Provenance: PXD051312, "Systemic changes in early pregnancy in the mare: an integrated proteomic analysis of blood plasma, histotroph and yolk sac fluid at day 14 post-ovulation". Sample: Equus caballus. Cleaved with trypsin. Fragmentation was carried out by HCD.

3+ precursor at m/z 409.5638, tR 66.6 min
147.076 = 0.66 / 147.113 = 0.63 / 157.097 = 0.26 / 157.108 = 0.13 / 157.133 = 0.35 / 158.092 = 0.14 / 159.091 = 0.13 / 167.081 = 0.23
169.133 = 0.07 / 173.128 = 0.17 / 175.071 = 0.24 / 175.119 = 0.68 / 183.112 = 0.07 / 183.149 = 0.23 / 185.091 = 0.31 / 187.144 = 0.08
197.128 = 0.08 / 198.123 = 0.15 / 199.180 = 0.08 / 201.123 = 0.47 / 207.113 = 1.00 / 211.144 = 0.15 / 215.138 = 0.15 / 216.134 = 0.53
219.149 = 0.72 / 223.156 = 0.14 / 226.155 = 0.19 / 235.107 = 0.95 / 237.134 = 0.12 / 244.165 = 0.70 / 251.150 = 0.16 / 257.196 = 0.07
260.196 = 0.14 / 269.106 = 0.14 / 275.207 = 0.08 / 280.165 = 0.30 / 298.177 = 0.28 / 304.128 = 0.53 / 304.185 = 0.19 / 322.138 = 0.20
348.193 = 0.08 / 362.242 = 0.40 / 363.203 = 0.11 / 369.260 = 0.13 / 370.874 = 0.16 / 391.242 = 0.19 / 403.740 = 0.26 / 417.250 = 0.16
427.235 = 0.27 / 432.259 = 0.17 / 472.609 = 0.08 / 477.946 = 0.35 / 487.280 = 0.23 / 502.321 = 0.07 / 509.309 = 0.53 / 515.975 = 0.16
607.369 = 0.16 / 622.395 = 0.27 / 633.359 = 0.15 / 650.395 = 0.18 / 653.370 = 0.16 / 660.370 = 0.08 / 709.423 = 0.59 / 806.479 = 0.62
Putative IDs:
- SSFVPSLFSKK (confidence 0.99)
Chemical formula: C58H91N13O16 | Calculated mass: 1225.6707 Da | Share of listed intensity explained: 34% | Cleavages seen: 9 of 10 | From protein: Caspase-3 (CASP7, A0A9L0RNV4) | Location: 86-96 | Measured neutral mass: 1225.670 Da | Order not shown by the fragments: none
Identified fragments:
y1: 147.113
y2: 275.207
y3: 362.242
y4: 509.309
y5: 622.395
y6: 709.423
y7: 806.479
y7 2+: 403.740
b2: 175.071
b3: 322.138
y2-H2O: 257.196
b3-H2O: 304.128
a2: 147.076
int(PSL-H2O): 280.165
int(PSL): 298.177
int(SLF): 348.193
int(FSK): 363.203
int(PSLFSK): 660.370